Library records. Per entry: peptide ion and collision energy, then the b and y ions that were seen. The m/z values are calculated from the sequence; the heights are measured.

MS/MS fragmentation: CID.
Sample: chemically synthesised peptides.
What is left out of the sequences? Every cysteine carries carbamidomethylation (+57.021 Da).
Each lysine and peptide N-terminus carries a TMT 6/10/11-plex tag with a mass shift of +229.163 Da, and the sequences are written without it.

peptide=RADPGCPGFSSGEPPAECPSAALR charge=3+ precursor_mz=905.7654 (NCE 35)
286.671[5] [b3++];
359.240[2] [y3];
386.271[3] [b1];
387.700[1] [y7++];
430.277[2] [y4];
443.724[2] [b6++];
457.308[1] [b2];
517.309[1] [y5];
520.761[3] [b8++];
536.266[6] [y10++];
572.335[80] [b3];
584.793[100] [y11++];
594.295[5] [b9++];
614.362[13] [y6];
637.811[6] [b10++];
681.327[4] [b11++];
709.838[5] [b12++];
721.341[1] [y14++];
726.410[1] [b5];
764.857[1] [y15++];
774.393[90] [y7];
822.885[23] [b14++];
838.391[2] [y16++];
871.412[4] [b15++];
886.440[8] [b6];
915.428[6] [y18++];
971.452[9] [b17++];
974.472[6] [y9];
995.443[3] [y19++];
1023.954[1] [y20++];
1040.515[2] [b8];
1051.467[9] [b18++];
1071.525[21] [y10];
1072.480[97] [y21++];
1143.510[3] [b20++];
1168.578[86] [y11];
1187.583[3] [b9];
1214.547[4] [b22++];
1271.089[5] [b23++];
1274.615[2] [b10];
1297.620[3] [y12];
1354.642[5] [y13];
1361.647[1] [b11];
1418.668[2] [b12];
1441.674[6] [y14];
1528.706[5] [y15];
1547.711[38] [b13];
1829.849[2] [y18]

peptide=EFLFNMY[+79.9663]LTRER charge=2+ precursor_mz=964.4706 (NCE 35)
304.162[4] [y2];
359.213[41] [b1];
459.216[1] [y6++];
460.263[4] [y3];
506.281[36] [b2];
524.736[2] [y7++];
561.310[3] [y4];
581.757[3] [y8++];
619.365[57] [b3];
655.292[18] [y9++];
674.394[14] [y5];
766.434[40] [b4];
785.368[23] [y11++];
812.893[6] [b10++];
877.415[38] [b11++];
880.477[46] [b5];
917.424[100] [y6];
1011.517[24] [b6];
1048.465[17] [y7];
1162.507[27] [y8];
1254.547[11] [b7];
1309.576[31] [y9];
1367.631[9] [b8];
1422.660[16] [y10];
1468.678[4] [b9];
1569.728[20] [y11];
1624.780[4] [b10];
1753.822[31] [b11]

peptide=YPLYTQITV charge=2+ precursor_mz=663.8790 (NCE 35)
219.134[25] [y2];
332.218[17] [y3];
393.234[25] [b1];
460.277[17] [y4];
490.286[8] [b2];
561.324[33] [y5];
603.370[25] [b3];
724.388[8] [y6];
766.434[58] [b4];
867.481[17] [b5];
934.524[25] [y8];
995.540[75] [b6];
1108.624[100] [b7]

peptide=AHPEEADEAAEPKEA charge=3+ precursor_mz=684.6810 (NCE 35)
301.207[2] [b1];
332.684[4] [b4++];
397.206[9] [b5++];
401.729[4] [y5++];
432.724[11] [b6++];
437.248[2] [y6++];
438.266[18] [b2];
472.766[2] [y7++];
490.238[47] [b7++];
537.287[2] [y8++];
554.759[78] [b8++];
576.355[4] [y3];
590.278[100] [b9++];
594.801[13] [y9++];
625.796[16] [b10++];
630.319[7] [y10++];
664.362[22] [b4];
673.408[9] [y4];
793.404[4] [b5];
802.451[2] [y5];
807.888[9] [y13++];
864.441[4] [b6];
873.488[31] [y6];
944.525[16] [y7];
979.468[4] [b7];
981.994[9] [b14++];
1073.568[4] [y8];
1108.511[2] [b8];
1179.548[4] [b9];
1188.595[2] [y9]

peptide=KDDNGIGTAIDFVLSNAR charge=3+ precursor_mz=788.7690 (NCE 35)
280.661[1] [y5++];
351.731[31] [b2++];
360.199[11] [y3];
409.245[100] [b3++];
447.231[14] [y4];
461.243[1] [y8++];
466.266[12] [b4++];
494.777[49] [b5++];
517.785[3] [y9++];
551.319[49] [b6++];
553.304[1] [y10++];
560.315[25] [y5];
579.830[31] [b7++];
587.428[6] [b1];
630.353[33] [b8++];
632.338[4] [y12++];
659.383[21] [y6];
665.872[51] [b9++];
688.880[10] [y13++];
702.455[8] [b2];
717.391[10] [y14++];
722.414[44] [b10++];
774.412[24] [y15++];
806.452[58] [y7];
817.482[10] [b3];
831.926[3] [y16++];
853.462[33] [b12++];
889.439[4] [y17++];
902.996[22] [b13++];
921.479[47] [y8];
931.525[6] [b4];
959.538[11] [b14++];
988.546[4] [b5];
1003.054[4] [b15++];
1034.563[33] [y9];
1060.075[6] [b16++];
1095.594[18] [b17++];
1101.630[4] [b6];
1105.600[36] [y10];
1158.652[3] [b7];
1206.648[7] [y11];
1259.700[1] [b8];
1263.669[26] [y12];
1330.737[1] [b9];
1376.753[1] [y13];
1433.775[1] [y14];
1547.818[21] [y15];
1662.845[3] [y16]